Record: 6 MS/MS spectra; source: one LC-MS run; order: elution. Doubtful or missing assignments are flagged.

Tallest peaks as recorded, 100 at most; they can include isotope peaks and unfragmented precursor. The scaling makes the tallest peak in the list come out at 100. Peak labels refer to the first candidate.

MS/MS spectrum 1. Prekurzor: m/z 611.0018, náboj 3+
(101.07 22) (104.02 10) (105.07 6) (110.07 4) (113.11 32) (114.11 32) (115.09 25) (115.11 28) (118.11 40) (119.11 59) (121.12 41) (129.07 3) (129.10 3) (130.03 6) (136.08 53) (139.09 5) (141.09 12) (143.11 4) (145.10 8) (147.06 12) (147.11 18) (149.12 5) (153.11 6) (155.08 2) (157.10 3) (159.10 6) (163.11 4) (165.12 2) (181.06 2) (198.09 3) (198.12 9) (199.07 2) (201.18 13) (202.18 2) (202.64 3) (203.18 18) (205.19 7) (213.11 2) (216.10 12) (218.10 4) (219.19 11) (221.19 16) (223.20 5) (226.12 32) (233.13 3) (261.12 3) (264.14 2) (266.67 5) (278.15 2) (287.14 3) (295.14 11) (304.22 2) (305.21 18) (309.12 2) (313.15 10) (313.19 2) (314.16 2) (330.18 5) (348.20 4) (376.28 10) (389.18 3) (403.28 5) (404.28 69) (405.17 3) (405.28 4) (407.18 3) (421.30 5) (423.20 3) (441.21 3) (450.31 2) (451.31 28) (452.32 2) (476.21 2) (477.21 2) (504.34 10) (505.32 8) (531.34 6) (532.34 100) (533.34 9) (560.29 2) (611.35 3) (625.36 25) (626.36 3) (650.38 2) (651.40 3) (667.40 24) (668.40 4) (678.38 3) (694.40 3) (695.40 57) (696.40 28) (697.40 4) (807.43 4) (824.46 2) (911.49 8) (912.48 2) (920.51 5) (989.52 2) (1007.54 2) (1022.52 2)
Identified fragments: 101.07 = Imm-Q, 113.11 = tag reporter, 114.11 = tag reporter, 115.11 = tag reporter, 118.11 = tag reporter, 119.11 = tag reporter, 121.12 = tag reporter, 136.08 = Imm-Y, 198.09 = QS-H2O internal, 198.12 = PQ-CO internal, 216.10 = QS internal, 226.12 = PQ internal, 295.14 = PQS-H2O internal, 305.21 = whole tag, 313.15 = PQS internal, 313.19 = y(2)++, 376.28 = a(1)+, 404.28 = b(1)+, 405.28 = b(1)+ isotope, 441.21 = PQSQ internal, 451.31 = y(1)+, 452.32 = y(1)+ isotope, 476.21 = YPQS internal, 504.34 = a(2)+, 532.34 = b(2)+, 533.34 = b(2)+ isotope, 560.29 = y(7)-NH3++, 625.36 = y(2)+, 626.36 = y(2)+ isotope, 667.40 = a(3)+, 668.40 = a(3)+ isotope, 678.38 = b(3)-NH3+, 695.40 = b(3)+, 696.40 = b(3)+ isotope, 697.40 = b(3)+ 2nd isotope, 807.43 = y(4)-NH3+, 824.46 = y(4)+, 911.49 = y(5)+, 920.51 = b(5)+, 989.52 = b(6)-H2O+, 1007.54 = b(6)+, 1022.52 = y(6)-NH3+
Potential peptides:
- [+304.2054]-VQYPQSQAC[+71.0371]K[+304.2054] (confidence 70%)

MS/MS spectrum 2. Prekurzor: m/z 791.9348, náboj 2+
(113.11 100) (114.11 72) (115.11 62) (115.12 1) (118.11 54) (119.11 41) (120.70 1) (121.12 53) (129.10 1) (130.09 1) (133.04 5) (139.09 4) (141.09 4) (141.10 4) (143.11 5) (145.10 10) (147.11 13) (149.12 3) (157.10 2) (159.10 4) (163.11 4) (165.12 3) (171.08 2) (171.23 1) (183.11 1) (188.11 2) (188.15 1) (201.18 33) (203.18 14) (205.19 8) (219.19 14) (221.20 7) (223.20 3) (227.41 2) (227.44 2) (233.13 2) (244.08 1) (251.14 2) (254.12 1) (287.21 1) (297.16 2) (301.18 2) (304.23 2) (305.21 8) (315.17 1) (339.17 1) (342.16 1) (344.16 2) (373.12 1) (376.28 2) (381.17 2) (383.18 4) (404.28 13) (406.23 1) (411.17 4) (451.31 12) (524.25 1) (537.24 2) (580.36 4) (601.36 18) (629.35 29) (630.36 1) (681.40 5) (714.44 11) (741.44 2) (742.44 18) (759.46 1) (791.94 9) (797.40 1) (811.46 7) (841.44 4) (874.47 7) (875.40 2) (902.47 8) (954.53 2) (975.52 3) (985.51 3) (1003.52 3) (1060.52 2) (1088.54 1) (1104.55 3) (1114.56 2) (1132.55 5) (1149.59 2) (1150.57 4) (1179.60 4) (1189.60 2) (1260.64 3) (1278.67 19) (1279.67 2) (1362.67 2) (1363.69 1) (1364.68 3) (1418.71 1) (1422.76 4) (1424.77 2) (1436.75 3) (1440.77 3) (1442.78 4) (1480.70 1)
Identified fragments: 113.11 = tag reporter, 114.11 = tag reporter, 115.11 = tag reporter, 115.12 = tag reporter, 118.11 = tag reporter, 119.11 = tag reporter, 121.12 = tag reporter, 133.04 = Imm-C(cam), 305.21 = whole tag, 339.17 = D[-18.0106]GAL internal, 376.28 = a(1)+, 404.28 = b(1)+, 451.31 = y(1)+, 580.36 = y(2)+, 601.36 = a(4)+, 629.35 = b(4)+, 630.36 = b(4)+ isotope, 681.40 = y(3)+, 714.44 = a(5)+, 742.44 = b(5)+, 791.94 = precursor++, 841.44 = y(4)+, 874.47 = a(6)+, 902.47 = b(6)+, 954.53 = y(5)+, 975.52 = a(7)+, 985.51 = b(7)-H2O+, 1003.52 = b(7)+, 1104.55 = a(8)+, 1114.56 = b(8)-H2O+, 1132.55 = b(8)+, 1179.60 = y(8)+
Potential peptides:
- [+304.2054]-VD[-18.0106]GALC[+57.0215]TEK[+304.2054] (confidence 85%)
Theoretical neutral mass: 1581.8646 Da; Intensity explained: 69%

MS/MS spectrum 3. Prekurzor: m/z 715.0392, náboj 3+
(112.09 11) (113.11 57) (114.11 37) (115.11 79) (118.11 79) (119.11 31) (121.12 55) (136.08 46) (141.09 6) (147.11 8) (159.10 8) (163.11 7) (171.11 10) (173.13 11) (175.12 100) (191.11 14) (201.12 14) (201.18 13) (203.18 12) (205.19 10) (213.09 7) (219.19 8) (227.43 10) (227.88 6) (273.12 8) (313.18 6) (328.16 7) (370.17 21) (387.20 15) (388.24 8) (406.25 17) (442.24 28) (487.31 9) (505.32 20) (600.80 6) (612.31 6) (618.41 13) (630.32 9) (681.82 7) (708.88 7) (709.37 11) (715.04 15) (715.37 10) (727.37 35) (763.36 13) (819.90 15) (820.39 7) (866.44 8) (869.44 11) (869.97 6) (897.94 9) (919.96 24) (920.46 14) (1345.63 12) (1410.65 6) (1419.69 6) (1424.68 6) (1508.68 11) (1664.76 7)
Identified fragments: 112.09 = Imm-R-NH3, 113.11 = tag reporter, 114.11 = tag reporter, 115.11 = tag reporter, 118.11 = tag reporter, 119.11 = tag reporter, 121.12 = tag reporter, 136.08 = Imm-Y, 175.12 = y(1)+, 213.09 = PD internal, 273.12 = y(2)-NH3+, 370.17 = y(3)-NH3+, 387.20 = y(3)+, 406.25 = b(1)+, 442.24 = y(8)++, 487.31 = b(2)-H2O+, 505.32 = b(2)+, 612.31 = y(6)-H2O+, 618.41 = b(3)+, 630.32 = y(6)+, 681.82 = y(12)++, 708.88 = b(9)++, 709.37 = precursor-NH3+++, 715.04 = precursor+++, 727.37 = y(7)+, 763.36 = y(13)++, 819.90 = y(14)++, 866.44 = y(8)-NH3+, 869.44 = y(15)++, 869.97 = b(13)-H2O++, 1345.63 = y(12)-NH3+, 1508.68 = y(13)-NH3+
Potential peptides:
- [+304.2054]-TVIYYNSN[+0.9840]RPSGVPDR (confidence 90%)
- [+304.2054]-TVIYYN[+0.9840]SNRPSGVPDR (confidence 5%)
Localization is not certain.
Theoretical neutral mass: 2142.1012 Da; Intensity explained: 76%; Protein's organism: Capra hircus

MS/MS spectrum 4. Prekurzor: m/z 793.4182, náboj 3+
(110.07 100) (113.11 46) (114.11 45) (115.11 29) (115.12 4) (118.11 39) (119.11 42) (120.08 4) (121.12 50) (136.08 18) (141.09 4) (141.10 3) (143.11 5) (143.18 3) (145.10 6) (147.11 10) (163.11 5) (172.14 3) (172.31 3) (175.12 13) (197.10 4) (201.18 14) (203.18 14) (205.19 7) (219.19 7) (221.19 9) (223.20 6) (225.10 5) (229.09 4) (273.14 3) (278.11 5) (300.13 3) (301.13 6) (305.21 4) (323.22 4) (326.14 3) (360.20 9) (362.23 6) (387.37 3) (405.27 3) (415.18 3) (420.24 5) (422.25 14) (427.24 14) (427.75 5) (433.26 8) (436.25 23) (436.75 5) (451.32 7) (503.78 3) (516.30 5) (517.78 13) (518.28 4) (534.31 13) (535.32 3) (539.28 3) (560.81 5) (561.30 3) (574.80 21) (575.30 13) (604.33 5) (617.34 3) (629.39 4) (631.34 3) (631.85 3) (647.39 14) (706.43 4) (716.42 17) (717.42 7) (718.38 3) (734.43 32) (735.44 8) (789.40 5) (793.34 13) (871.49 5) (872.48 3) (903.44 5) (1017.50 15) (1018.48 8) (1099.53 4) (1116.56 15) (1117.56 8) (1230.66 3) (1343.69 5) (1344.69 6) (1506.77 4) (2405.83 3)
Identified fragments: 110.07 = Imm-H, 113.11 = tag reporter, 114.11 = tag reporter, 115.11 = tag reporter, 115.12 = tag reporter, 118.11 = tag reporter, 119.11 = tag reporter, 121.12 = tag reporter, 136.08 = Imm-Y, 175.12 = y(1)+, 197.10 = SH-CO internal, 225.10 = SH internal, 229.09 = NN internal, 273.14 = HY-CO internal, 278.11 = YN internal, 300.13 = NNA internal, 301.13 = HY internal, 305.21 = whole tag, 360.20 = y(3)+, 362.23 = b(1)+, 405.27 = a(2)+, 427.24 = b(6)-H2O++, 427.75 = b(6)-H2O++ isotope, 433.26 = b(2)+, 436.25 = b(6)++, 436.75 = b(6)++ isotope, 516.30 = b(3)-H2O+, 517.78 = b(7)++, 534.31 = b(3)+, 535.32 = b(3)+ isotope, 574.80 = b(8)++, 575.30 = b(8)++ isotope, 604.33 = y(5)+, 629.39 = b(4)-H2O+, 631.34 = b(9)++, 647.39 = b(4)+, 716.42 = b(5)-H2O+, 718.38 = y(6)+, 734.43 = b(5)+, 735.44 = b(5)+ isotope, 789.40 = y(7)+, 871.49 = b(6)+, 903.44 = y(8)+, 1017.50 = y(9)+, 1099.53 = y(10)-NH3+, 1116.56 = y(10)+, 1117.56 = y(10)+ isotope, 1343.69 = y(12)+, 1344.69 = y(12)+ isotope, 1506.77 = y(13)+
Potential peptides:
- [+304.2054]-GATLSHYNIVNNANMIGQR via the M+1 peak (confidence 99%)
Theoretical neutral mass: 2376.2275 Da; Intensity explained: 78%; Protein's organism: Capra hircus

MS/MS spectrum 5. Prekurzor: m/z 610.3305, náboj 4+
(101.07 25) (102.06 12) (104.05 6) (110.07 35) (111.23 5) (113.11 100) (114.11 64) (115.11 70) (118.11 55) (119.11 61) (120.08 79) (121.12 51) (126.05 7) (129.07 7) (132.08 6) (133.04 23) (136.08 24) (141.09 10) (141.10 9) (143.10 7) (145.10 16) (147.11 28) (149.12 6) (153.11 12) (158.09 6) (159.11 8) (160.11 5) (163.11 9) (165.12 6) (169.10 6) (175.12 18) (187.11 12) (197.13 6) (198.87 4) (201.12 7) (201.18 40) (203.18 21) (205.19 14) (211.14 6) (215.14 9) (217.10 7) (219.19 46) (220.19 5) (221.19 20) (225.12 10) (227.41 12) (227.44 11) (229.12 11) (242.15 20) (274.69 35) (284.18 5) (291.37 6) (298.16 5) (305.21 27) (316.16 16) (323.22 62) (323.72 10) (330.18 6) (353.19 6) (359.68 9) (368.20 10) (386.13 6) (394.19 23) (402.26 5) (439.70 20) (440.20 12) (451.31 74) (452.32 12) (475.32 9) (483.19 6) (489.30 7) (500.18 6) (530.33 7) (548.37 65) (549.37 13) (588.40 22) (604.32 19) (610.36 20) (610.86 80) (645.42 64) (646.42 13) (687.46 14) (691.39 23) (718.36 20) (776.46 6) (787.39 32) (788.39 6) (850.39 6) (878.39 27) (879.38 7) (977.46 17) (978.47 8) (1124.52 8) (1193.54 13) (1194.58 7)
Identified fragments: 101.07 = Imm-Q, 102.06 = Imm-E, 113.11 = tag reporter, 114.11 = tag reporter, 115.11 = tag reporter, 118.11 = tag reporter, 119.11 = tag reporter, 121.12 = tag reporter, 133.04 = Imm-C(cam), 274.69 = y(2)++, 323.22 = y(3)++, 323.72 = y(3)++ isotope, 402.26 = b(1)+, 451.31 = y(1)+, 452.32 = y(1)+ isotope, 489.30 = b(2)+, 548.37 = y(2)+, 549.37 = y(2)+ isotope, 604.32 = b(3)+, 645.42 = y(3)+, 646.42 = y(3)+ isotope, 718.36 = b(4)+, 878.39 = b(5)+, 977.46 = b(6)+, 978.47 = b(6)+ isotope, 1124.52 = b(7)+, 1193.54 = b(8)-H2O+
Potential peptides:
- [+304.2054]-PSDNC[+57.0215]VFSVELQLPPK[+304.2054] (confidence 99%)
Theoretical neutral mass: 2437.3137 Da; Intensity explained: 49%

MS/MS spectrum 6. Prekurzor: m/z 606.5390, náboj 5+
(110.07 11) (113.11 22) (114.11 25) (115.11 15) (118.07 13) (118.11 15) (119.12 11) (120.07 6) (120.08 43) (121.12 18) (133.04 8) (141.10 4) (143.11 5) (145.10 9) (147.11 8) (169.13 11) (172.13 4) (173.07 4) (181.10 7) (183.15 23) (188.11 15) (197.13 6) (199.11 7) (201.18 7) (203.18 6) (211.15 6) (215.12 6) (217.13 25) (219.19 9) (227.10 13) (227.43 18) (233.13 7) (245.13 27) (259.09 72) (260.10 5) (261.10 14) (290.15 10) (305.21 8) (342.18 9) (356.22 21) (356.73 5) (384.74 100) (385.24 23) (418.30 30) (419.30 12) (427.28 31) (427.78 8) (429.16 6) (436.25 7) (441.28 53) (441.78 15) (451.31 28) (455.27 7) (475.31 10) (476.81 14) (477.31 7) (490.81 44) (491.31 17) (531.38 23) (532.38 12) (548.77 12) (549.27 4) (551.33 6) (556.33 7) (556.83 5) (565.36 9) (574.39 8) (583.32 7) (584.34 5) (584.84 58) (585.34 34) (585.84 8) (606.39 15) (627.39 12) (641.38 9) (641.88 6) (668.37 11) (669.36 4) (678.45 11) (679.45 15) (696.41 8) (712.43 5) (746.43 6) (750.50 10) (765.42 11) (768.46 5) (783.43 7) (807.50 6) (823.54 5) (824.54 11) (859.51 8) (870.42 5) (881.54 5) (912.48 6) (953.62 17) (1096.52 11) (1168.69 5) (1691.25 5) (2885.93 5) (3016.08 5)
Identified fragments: 110.07 = Imm-H, 113.11 = tag reporter, 114.11 = tag reporter, 115.11 = tag reporter, 118.11 = tag reporter, 119.12 = tag reporter, 121.12 = tag reporter, 133.04 = Imm-C(cam), 305.21 = whole tag, 356.22 = b(4)++, 356.73 = b(4)++ isotope, 384.74 = b(5)++, 385.24 = b(5)++ isotope, 429.16 = PESD internal, 441.28 = b(6)++, 441.78 = b(6)++ isotope, 451.31 = y(1)+, 475.31 = b(2)+, 490.81 = b(7)++, 491.31 = b(7)++ isotope, 548.77 = y(7)++, 549.27 = y(7)++ isotope, 556.33 = b(8)++, 556.83 = b(8)++ isotope, 574.39 = b(3)+, 584.84 = b(9)++, 585.34 = b(9)++ isotope, 585.84 = b(9)++ 2nd isotope, 641.38 = b(10)++, 641.88 = b(10)++ isotope, 668.37 = y(3)+, 768.46 = b(5)+, 870.42 = y(5)+, 881.54 = b(6)+, 1096.52 = y(7)+, 1168.69 = b(9)+
Potential peptides:
- [+304.2054]-AVVHGIVMGIPVPFPIPESDGC[+57.0215]K[+304.2054] via the M+1 peak (confidence 99%)
Theoretical neutral mass: 3026.6547 Da; Intensity explained: 46%; Protein's organism: Capra hircus

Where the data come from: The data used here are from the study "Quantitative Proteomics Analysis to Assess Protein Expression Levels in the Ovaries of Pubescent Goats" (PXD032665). The origin of the sample is Capra hircus. Sample conditions: strain: Anhui white goat; material: ovary; itraq mix: prepubertal and pubertal ovaries. Peptides were produced with trypsin as the protease. Note that the instrument was Q Exactive HF.